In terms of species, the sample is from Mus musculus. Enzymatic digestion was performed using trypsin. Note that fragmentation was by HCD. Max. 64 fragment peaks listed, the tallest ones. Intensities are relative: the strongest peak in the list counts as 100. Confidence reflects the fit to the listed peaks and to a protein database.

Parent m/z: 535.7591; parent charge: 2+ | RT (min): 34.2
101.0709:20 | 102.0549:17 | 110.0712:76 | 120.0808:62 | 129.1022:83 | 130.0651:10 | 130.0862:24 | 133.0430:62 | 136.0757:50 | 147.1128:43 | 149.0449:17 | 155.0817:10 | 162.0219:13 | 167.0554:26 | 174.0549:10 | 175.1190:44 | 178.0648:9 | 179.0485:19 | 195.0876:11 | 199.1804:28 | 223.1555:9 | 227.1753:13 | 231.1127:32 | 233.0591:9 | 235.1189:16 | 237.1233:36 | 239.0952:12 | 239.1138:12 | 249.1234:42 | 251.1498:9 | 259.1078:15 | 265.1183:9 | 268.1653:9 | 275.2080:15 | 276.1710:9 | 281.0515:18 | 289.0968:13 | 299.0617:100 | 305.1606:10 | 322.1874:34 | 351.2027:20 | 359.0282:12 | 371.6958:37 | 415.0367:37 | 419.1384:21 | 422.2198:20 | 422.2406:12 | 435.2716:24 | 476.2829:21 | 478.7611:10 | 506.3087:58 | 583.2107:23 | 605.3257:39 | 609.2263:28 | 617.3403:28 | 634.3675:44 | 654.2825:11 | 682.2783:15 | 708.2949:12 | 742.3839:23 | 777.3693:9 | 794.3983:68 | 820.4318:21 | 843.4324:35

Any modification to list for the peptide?
Yes, the peptide bears carbamidomethylation on C3.

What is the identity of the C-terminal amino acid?
It is arginine (R).

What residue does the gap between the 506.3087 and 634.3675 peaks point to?
With a residue mass of 128.0586, glutamine (Q) matches the gap of 128.0588.

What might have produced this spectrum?
EFC[Carbamidomethyl]QAIFR (confident, 99%)

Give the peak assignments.
Imm-Q 101.0709
a1 102.0549
Imm-F 120.0808
Imm-C(cam) 133.0430
y1 175.1190
a2 249.1234
b2-H2O 259.1078
y2-NH3 305.1606
y2 322.1874
b3-H2O 419.1384
y3 435.2716
y4 506.3087
y5-NH3 617.3403
y5 634.3675
y6-NH3 777.3693
y6 794.3983

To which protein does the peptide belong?
Reversion-inducing cysteine-rich protein with Kazal motifs (Reck, Q9Z0J1), residues 163 to 170.